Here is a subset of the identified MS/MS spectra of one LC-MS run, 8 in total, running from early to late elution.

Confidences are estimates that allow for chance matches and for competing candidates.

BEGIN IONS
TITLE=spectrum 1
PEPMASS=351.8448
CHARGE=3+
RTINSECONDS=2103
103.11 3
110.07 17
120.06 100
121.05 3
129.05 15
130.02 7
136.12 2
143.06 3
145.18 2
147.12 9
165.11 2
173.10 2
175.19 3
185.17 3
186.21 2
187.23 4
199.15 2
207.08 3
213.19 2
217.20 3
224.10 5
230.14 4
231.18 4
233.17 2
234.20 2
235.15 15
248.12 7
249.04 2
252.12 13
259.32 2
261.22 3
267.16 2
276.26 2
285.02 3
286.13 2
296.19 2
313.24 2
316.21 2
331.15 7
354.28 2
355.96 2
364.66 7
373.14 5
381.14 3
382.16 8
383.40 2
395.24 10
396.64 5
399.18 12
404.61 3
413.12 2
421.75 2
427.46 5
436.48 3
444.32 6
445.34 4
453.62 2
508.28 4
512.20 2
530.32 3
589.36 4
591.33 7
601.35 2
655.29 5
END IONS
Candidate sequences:
1. FNHFIM(ox)TK [0.99]
Fragment annotation: H immonium at 110.07 | F immonium at 120.06 | y_1-H2O at 129.05 | y_1 at 147.12 | y_2-H2O at 230.14 | y_2-NH3 at 231.18 | y_2 at 248.12 | b_3-H2O at 381.14 | b_3-NH3 at 382.16 | y_3 at 395.24 | b_3 at 399.18 | y_4 at 508.28 | y_5 at 655.29

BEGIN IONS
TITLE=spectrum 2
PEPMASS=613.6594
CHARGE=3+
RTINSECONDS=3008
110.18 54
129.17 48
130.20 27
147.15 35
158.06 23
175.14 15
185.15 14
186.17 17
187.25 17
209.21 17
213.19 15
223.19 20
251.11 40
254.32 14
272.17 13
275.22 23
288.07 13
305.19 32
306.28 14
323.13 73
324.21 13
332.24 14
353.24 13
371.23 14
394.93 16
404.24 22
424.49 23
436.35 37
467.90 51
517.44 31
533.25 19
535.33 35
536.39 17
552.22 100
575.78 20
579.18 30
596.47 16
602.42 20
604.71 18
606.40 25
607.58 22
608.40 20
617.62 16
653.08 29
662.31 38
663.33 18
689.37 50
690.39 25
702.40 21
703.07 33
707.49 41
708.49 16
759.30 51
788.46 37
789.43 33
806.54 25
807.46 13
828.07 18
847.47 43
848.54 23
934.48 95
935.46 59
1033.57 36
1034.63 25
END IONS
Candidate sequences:
1. NAHLVATVVSGKEEEGAK [0.99]
Fragment annotation: H immonium at 110.18 | y_1-H2O at 129.17 | y_1 at 147.15 | a_2 at 158.06 | b_2 at 186.17 | y_3 at 275.22 | b_3-H2O at 305.19 | b_3 at 323.13 | y_4 at 404.24 | y_8²⁺ at 424.49 | b_4 or b_13³⁺ at 436.35 | y_9²⁺ at 467.90 | y_10²⁺ at 517.44 | y_5 at 533.25 | b_5 at 535.33 | y_16³⁺ at 552.22 | y_17³⁺ at 575.78 | b_6 at 606.40 | y_12²⁺ at 617.62 | y_13²⁺ at 653.08 | y_6 at 662.31 | y_6 M+1 at 663.33 | b_7-H2O at 689.37 | y_14²⁺ at 702.40 | b_7 at 707.49 | b_7 M+1 at 708.49 | y_15²⁺ at 759.30 | b_8-H2O at 788.46 | b_8 at 806.54 | b_8 M+1 at 807.46 | y_8 at 847.47 | y_8 M+1 at 848.54 | y_9 at 934.48 | y_9 M+1 at 935.46 | y_10 at 1033.57 | y_10 M+1 at 1034.63

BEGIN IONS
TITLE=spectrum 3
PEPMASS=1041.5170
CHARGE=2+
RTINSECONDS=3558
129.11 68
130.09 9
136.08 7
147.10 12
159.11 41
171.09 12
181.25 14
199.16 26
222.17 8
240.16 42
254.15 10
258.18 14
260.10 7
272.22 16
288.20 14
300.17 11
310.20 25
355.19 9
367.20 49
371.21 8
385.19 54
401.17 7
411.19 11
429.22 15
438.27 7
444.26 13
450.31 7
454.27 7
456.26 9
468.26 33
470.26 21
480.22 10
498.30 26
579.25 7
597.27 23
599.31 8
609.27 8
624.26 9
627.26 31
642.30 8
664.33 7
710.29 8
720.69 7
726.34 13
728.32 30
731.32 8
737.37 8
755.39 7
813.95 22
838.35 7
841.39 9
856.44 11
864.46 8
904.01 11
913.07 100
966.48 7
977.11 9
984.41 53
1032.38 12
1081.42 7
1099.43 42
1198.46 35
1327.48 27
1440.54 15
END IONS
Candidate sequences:
1. EKPTWLEVDAGKMEGTYK [0.99]
Fragment annotation: y_1-H2O at 129.11 | Y immonium at 136.08 | y_1 at 147.10 | W immonium at 159.11 | b_2-H2O at 240.16 | b_2 at 258.18 | y_2 at 310.20 | b_3 at 355.19 | y_3 at 411.19 | b_4-H2O at 438.27 | y_4-H2O at 450.31 | b_4 at 456.26 | y_4 at 468.26 | y_5-H2O at 579.25 | y_5 at 597.27 | b_5-H2O at 624.26 | b_5 at 642.30 | y_12²⁺ at 664.33 | y_6-H2O at 710.29 | y_13²⁺ at 720.69 | y_6 at 728.32 | b_6-H2O at 737.37 | b_6 at 755.39 | y_14²⁺ at 813.95 | y_7-H2O at 838.35 | y_7 or a_7 at 856.44 | y_15²⁺ at 864.46 | y_16-H2O²⁺ at 904.01 | y_16²⁺ at 913.07 | y_17²⁺ at 977.11 | y_9 at 984.41 | parent-H2O²⁺ at 1032.38 | y_10 at 1099.43 | y_11 at 1198.46 | y_12 at 1327.48 | y_13 at 1440.54

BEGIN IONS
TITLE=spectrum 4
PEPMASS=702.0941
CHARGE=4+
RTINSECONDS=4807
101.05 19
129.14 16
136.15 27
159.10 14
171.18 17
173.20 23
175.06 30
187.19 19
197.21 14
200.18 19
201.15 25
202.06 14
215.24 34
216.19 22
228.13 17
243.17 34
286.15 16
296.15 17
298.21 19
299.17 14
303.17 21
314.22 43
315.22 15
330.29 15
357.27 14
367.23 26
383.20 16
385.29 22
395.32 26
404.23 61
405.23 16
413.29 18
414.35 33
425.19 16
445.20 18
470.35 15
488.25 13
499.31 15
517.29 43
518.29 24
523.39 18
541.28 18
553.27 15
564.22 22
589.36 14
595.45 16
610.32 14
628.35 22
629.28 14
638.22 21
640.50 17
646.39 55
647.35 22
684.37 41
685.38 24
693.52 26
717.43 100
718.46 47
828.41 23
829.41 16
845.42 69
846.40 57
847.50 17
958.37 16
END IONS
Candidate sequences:
1. ELAVQSANSTNSQSDLDSIQAEITQR [0.99]
Fragment annotation: y_1 at 175.06 | a_2 at 215.24 | b_2 at 243.17 | a_3 or y_2-NH3 at 286.15 | b_3-H2O at 296.15 | y_2 at 303.17 | b_3 at 314.22 | a_4 at 385.29 | y_3 at 404.23 | y_3 M+1 at 405.23 | b_4 at 413.29 | y_4-H2O at 499.31 | y_4 at 517.29 | y_9²⁺ or b_5-H2O at 523.39 | b_5 at 541.28 | b_6-H2O at 610.32 | b_6 at 628.35 | y_5 at 646.39 | y_5 M+1 at 647.35 | y_6 at 717.43 | y_6 M+1 at 718.46 | y_7-NH3 at 828.41 | y_7 at 845.42

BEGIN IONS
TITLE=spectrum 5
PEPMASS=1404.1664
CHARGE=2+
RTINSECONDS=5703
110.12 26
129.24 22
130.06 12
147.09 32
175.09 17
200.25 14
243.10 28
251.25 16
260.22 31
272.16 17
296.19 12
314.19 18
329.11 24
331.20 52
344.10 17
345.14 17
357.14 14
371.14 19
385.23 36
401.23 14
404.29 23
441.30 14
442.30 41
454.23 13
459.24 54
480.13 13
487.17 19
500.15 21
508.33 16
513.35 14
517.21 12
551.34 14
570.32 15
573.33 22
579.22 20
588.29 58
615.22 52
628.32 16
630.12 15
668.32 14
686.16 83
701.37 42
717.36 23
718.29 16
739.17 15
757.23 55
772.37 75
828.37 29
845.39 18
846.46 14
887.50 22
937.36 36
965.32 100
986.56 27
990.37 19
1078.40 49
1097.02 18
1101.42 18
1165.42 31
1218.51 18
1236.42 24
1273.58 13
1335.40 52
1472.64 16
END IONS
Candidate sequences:
1. (pyro)-QC(cam)IDDAAAHLSAVAQGDDVDAIEQAIK [0.99]
Fragment annotation: H immonium at 110.12 | y_1 at 147.09 | y_2-NH3 at 243.10 | y_2 at 260.22 | b_2 at 272.16 | y_3-NH3 at 314.19 | y_3 at 331.20 | a_3 at 357.14 | b_3 at 385.23 | y_4-H2O at 441.30 | y_4 at 459.24 | b_4 at 500.15 | y_5-H2O at 570.32 | y_5 at 588.29 | b_5 at 615.22 | b_13²⁺ or b_6-H2O at 668.32 | b_6 at 686.16 | y_6 at 701.37 | b_7-H2O at 739.17 | b_7 at 757.23 | y_7 at 772.37 | b_8 at 828.37 | y_8 at 887.50 | a_9 at 937.36 | b_9 at 965.32 | y_9 at 986.56 | y_19²⁺ at 990.37 | b_10 at 1078.40 | y_22²⁺ at 1097.02 | y_10 or b_22-H2O²⁺ at 1101.42 | b_11 at 1165.42 | b_12-H2O at 1218.51 | b_12 at 1236.42 | y_12 at 1273.58 | b_13 at 1335.40 | y_14 at 1472.64

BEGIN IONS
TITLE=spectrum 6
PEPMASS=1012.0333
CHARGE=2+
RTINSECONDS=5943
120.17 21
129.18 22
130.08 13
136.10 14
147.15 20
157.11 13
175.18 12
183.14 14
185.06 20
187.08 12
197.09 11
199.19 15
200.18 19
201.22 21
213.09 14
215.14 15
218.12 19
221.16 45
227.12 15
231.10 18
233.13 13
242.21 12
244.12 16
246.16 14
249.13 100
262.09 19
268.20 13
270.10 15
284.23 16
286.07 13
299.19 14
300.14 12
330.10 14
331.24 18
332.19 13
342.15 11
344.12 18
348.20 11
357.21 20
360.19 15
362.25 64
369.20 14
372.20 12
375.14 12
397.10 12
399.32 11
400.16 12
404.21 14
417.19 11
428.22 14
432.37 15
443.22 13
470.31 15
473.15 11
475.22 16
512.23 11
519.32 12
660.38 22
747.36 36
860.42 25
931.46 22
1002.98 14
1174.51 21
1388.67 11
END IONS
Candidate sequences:
1. TFILC(cam)TIDQALSNNTIAK [0.99]
Fragment annotation: F immonium at 120.17 | y_1 at 147.15 | y_2-H2O at 200.18 | y_2 at 218.12 | a_2 at 221.16 | b_2-H2O at 231.10 | b_2 at 249.13 | y_3 at 331.24 | b_3-H2O at 344.12 | b_3 at 362.25 | y_4 at 432.37 | b_4 at 475.22 | y_6 at 660.38 | y_7 at 747.36 | y_8 at 860.42 | y_9 at 931.46 | parent-H2O²⁺ at 1002.98 | y_11 at 1174.51 | y_13 at 1388.67

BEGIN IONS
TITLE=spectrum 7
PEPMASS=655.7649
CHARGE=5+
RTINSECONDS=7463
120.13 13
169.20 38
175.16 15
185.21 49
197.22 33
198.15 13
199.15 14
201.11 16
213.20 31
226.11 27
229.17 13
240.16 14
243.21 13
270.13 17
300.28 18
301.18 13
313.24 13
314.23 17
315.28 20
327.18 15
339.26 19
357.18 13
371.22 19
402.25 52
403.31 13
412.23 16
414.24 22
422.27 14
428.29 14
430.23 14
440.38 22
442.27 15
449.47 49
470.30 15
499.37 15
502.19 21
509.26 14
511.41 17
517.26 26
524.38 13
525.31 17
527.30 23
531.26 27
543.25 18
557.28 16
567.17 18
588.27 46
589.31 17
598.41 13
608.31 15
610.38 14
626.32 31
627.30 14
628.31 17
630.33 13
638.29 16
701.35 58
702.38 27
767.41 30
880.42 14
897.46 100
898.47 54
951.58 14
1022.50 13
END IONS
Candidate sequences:
1. IVTGVGVPQITAVSDAVEALEGTGIPVIADGGIR [0.90]
Fragment annotation: y_1 at 175.16 | a_2 at 185.21 | b_2 at 213.20 | y_2-H2O at 270.13 | b_3 at 314.23 | y_3-H2O at 327.18 | b_4 at 371.22 | y_4 at 402.25 | y_4 M+1 at 403.31 | a_5 at 442.27 | y_9²⁺ at 449.47 | b_5 at 470.30 | b_6-H2O at 509.26 | y_5 at 517.26 | b_6 at 527.30 | y_6 at 588.27 | y_6 M+1 at 589.31 | a_7 at 598.41 | b_7 at 626.32 | b_7 M+1 at 627.30 | y_7 at 701.35 | y_7 M+1 at 702.38 | y_9 at 897.46 | y_9 M+1 at 898.47

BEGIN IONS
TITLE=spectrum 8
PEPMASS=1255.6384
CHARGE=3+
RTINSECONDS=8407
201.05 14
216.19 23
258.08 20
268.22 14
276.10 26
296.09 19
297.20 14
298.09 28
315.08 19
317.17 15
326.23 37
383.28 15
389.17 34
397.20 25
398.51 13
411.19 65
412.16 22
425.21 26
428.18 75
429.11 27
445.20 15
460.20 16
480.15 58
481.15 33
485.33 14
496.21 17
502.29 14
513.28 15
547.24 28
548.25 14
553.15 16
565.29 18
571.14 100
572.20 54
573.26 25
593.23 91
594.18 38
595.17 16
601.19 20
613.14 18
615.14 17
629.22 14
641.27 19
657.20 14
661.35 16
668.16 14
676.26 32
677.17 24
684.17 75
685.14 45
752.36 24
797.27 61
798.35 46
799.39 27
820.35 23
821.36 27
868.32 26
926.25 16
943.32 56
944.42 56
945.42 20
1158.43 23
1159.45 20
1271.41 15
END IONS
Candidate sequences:
1. (pyro)-QALDC(cam)LLAGC(cam)QAITLPLDVAQQMLNTPAVESAIEK [0.90]
Fragment annotation: y_2-H2O at 258.08 | y_2 at 276.10 | b_3 at 296.09 | y_3 at 389.17 | b_4 at 411.19 | b_4 M+1 at 412.16 | y_4 at 460.20 | y_5 at 547.24 | b_5-H2O at 553.15 | b_5 at 571.14 | y_6 at 676.26 | b_6 at 684.17 | b_7 at 797.27 | b_8 at 868.32 | y_9 at 943.32 | y_11 at 1158.43 | y_11 M+1 at 1159.45

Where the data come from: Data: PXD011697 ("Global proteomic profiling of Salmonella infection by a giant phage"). The origin of the sample is Salmonella phage SPN3US. Protease used: trypsin. Acquisition was done on Orbitrap Fusion Lumos. MS2 resolution: low (0.5 m/z tolerance).